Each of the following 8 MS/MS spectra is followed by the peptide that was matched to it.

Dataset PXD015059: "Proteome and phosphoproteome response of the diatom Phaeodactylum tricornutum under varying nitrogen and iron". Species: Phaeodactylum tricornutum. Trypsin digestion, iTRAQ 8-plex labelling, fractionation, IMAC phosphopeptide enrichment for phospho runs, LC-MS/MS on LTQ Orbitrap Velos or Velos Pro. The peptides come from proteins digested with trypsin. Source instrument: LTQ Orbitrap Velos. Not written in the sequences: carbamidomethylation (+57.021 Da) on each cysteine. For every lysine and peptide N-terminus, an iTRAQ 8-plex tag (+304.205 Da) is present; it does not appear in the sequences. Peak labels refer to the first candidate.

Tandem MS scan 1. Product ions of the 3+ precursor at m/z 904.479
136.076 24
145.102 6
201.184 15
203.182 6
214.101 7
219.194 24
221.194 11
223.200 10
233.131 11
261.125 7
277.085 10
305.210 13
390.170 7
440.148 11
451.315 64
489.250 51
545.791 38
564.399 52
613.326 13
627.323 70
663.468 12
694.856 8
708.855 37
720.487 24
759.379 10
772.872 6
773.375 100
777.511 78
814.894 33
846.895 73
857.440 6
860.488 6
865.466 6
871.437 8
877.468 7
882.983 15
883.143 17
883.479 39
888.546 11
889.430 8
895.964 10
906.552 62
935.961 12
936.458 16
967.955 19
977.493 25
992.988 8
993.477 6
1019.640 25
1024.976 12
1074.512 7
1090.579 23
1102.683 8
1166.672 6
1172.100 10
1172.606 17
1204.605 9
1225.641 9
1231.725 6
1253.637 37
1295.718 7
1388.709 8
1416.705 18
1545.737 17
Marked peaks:
451.315: y1
564.399: y2
663.468: y3
720.487: y4
777.511: y5
906.552: y6
1019.640: y7
1166.672: y8
1295.718: y9
977.493: b6
489.250: b6^2
1090.579: b7
545.791: b7^2
1253.637: b8
627.323: b8^2
1416.705: b9
708.855: b9^2
1545.737: b10
773.375: b10^2
846.895: b11^2
967.955: b13^2
1024.976: b15^2
1074.512: b16^2
888.546: y6-H2O
1225.641: a8
1388.709: a9
883.143: p-CH4SO^3
233.131: int M[Oxidation]I-CO
261.125: int M[Oxidation]I
277.085: int EM[Oxidation]
390.170: int EM[Oxidation]I
440.148: int YEM[Oxidation]
136.076: imm. Y
305.210: tag ion
883.479: p-CH4SO^3 M+1
ID: TREGNDLYYEM[Oxidation]IEGGVIK
Assignment confidence: 99%

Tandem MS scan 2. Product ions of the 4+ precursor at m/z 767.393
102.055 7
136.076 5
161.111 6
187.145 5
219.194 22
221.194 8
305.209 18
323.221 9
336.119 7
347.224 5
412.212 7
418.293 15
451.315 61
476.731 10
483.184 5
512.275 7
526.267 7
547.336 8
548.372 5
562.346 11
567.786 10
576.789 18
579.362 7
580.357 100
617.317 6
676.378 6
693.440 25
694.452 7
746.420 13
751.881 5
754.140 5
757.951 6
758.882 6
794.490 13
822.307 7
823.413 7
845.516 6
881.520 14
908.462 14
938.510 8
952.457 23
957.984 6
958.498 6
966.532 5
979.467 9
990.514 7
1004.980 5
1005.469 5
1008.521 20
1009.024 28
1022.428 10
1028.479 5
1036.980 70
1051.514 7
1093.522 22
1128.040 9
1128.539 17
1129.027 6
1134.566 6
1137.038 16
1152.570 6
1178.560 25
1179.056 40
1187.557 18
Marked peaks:
451.315: y1
580.357: y2
693.440: y3
347.224: y3^2
794.490: y4
881.520: y5
908.462: y12^2
957.984: y13^2
1008.521: y14^2
418.293: b1
547.336: b2
676.378: b3
823.413: b4
952.457: b5
1051.514: b6
1152.570: b7
979.467: b13^2
1036.980: b14^2
1093.522: b15^2
1137.038: b16^2
1187.557: b17^2
562.346: y2-H2O
1134.566: b7-H2O
1128.040: b16-H2O^2
1178.560: b17-H2O^2
1179.056: b17-NH3^2
102.055: imm. E
305.209: tag ion
1009.024: y14^2 M+1
1128.539: b16-H2O^2 M+1
ID: IEEM[Oxidation]EVTVFCRNEDISTIEK
Assignment confidence: 99%

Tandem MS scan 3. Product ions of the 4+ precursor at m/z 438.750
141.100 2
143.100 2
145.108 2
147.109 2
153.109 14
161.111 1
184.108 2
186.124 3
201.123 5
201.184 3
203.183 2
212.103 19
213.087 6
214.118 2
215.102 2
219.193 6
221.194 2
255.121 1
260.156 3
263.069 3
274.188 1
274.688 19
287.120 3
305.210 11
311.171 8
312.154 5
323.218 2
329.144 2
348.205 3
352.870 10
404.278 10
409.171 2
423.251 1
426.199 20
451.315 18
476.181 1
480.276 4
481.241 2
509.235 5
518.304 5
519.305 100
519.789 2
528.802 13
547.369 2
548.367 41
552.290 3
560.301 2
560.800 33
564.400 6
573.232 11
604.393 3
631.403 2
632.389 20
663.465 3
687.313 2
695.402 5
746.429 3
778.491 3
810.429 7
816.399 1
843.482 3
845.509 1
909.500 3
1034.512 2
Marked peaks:
451.315: y1
548.367: y2
274.688: y2^2
695.402: y3
348.205: y3^2
810.429: y4
909.500: y5
560.800: y7^2
404.278: b1
519.305: b2
632.389: b3
843.482: b5
631.403: y3-CH4SO
746.429: y4-CH4SO
528.802: y7-CH4SO^2
552.290: y7-NH3^2
604.393: a3
184.108: int PN-CO
186.124: int NV-CO
212.103: int PN
214.118: int NV
215.102: int VD
263.069: int DM[Oxidation]
311.171: int PNV
329.144: int NVD
426.199: int PNVD
476.181: int NVDM[Oxidation]
573.232: int PNVDM[Oxidation]
305.210: tag ion
ID: VDIPNVDM[Oxidation]PK
Assignment confidence: 99%

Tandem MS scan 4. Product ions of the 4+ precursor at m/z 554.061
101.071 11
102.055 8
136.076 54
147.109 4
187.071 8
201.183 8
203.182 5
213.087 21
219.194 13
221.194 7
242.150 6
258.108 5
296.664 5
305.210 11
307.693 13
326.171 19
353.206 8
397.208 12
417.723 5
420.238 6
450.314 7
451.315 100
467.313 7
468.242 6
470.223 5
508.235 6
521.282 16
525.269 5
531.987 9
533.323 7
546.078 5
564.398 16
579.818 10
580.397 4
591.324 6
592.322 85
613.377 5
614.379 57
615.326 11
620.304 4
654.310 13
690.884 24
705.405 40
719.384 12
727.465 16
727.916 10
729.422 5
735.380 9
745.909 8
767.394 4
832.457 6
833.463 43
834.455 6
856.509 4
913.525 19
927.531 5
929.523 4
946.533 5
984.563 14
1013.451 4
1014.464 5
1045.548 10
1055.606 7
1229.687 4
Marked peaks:
451.315: y1
614.379: y2
307.693: y2^2
727.465: y3
856.509: y4
913.525: y5
984.563: y6
1055.606: y7
690.884: y10^2
521.282: b2
592.322: b3
705.405: b4
833.463: b5
1045.548: b7
420.238: y4-NH3^2
745.909: y11-H2O^2
187.071: int GE
213.087: int PD
242.150: int IQ
258.108: int AGE
326.171: int PDL
397.208: int PDLA
468.242: int PDLAA
101.071: imm. Q
102.055: imm. E
136.076: imm. Y
305.210: tag ion
ID: SEAIQPDLAAGELYK
Assignment confidence: 99%

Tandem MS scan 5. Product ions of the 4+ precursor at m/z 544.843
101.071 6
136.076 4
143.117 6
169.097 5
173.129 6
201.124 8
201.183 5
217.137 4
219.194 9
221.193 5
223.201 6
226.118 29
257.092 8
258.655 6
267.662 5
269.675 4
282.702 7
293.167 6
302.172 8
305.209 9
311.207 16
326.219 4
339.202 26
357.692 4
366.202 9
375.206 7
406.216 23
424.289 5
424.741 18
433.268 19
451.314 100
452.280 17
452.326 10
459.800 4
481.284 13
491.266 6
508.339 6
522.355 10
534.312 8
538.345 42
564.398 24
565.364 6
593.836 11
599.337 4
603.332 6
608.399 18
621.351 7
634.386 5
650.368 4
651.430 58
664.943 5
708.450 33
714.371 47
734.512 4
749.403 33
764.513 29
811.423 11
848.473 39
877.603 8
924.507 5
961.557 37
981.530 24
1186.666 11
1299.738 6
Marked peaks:
451.314: y1
564.398: y2
282.702: y2^2
651.430: y3
326.219: y3^2
764.513: y4
877.603: y5
608.399: y9^2
664.943: y10^2
433.268: b1
534.312: b2
621.351: b3
749.403: b4
848.473: b5
961.557: b6
1186.666: b9
1299.738: b10
603.332: b3-H2O
169.097: int PA
173.129: int LS-CO
201.124: int LS
226.118: int PAG
339.202: int LPAG
565.364: int PAGLIL
101.071: imm. Q
305.209: tag ion
ID: QTSQVLPAGLILSIK
Assignment confidence: 99%

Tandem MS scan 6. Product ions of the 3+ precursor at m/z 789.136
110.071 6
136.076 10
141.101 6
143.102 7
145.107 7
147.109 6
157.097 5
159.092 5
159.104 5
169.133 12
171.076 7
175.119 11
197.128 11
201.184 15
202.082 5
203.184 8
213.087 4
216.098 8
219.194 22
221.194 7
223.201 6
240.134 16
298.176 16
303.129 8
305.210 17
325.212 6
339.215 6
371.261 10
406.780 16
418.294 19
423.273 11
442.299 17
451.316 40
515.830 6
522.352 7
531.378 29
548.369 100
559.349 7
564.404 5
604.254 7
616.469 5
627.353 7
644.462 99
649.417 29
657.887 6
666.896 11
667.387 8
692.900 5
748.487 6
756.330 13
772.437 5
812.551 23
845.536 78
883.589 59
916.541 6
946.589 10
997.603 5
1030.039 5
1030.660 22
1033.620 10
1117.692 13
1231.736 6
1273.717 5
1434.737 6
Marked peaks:
451.316: y1
548.369: y2
649.417: y3
325.212: y3^2
748.487: y4
845.536: y5
423.273: y5^2
946.589: y6
1033.620: y7
418.294: b1
531.378: b2
644.462: b3
812.551: b5
883.589: b6
1030.660: b7
1117.692: b8
1231.736: b9
616.469: a3
169.133: int PV-CO
197.128: int PV
202.082: int SN
216.098: int NT
240.134: int PAA
298.176: int TPV
303.129: int SNT
305.210: tag ion
ID: IIIPAAFSNTSTPVTPK
Assignment confidence: 99%

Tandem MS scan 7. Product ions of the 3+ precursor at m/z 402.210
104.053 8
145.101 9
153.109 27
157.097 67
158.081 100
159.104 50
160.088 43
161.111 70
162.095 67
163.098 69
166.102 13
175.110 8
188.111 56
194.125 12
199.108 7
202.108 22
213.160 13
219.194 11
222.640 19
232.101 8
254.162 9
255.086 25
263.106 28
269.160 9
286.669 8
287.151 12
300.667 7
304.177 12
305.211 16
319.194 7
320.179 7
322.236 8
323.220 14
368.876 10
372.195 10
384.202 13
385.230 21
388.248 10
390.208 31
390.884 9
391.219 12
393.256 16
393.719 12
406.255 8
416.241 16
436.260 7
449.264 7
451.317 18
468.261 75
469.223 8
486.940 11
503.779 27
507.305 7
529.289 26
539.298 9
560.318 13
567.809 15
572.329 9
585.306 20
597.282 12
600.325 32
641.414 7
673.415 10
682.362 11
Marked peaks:
469.223: y3
597.282: y4
406.255: b1
507.305: b2
304.177: y2-H2O
104.053: imm. M
305.211: tag ion
ID: TTTQM[Oxidation]FR
Assignment confidence: 90%

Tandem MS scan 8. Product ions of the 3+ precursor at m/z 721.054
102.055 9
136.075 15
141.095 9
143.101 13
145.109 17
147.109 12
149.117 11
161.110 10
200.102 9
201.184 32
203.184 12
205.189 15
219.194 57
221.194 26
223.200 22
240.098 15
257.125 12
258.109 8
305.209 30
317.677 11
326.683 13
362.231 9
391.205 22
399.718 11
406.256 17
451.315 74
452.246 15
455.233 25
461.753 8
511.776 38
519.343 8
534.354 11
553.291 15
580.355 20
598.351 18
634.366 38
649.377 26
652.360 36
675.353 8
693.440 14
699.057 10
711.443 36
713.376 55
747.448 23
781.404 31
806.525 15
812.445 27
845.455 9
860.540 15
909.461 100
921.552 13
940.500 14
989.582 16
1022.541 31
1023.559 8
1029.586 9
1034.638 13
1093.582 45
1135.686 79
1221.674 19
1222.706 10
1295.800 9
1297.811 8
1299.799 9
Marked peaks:
451.315: y1
598.351: y2
713.376: y3
812.445: y4
940.500: y5
452.246: b1
553.291: b2
652.360: b3
781.404: b4
909.461: b5
1022.541: b6
1093.582: b7
534.354: y2-CH4SO
649.377: y3-CH4SO
461.753: y5-H2O^2
1029.586: b7-CH4SO
102.055: imm. E
305.209: tag ion
ID: M[Oxidation]TVEQLAQQVDM[Oxidation]K
Assignment confidence: 99%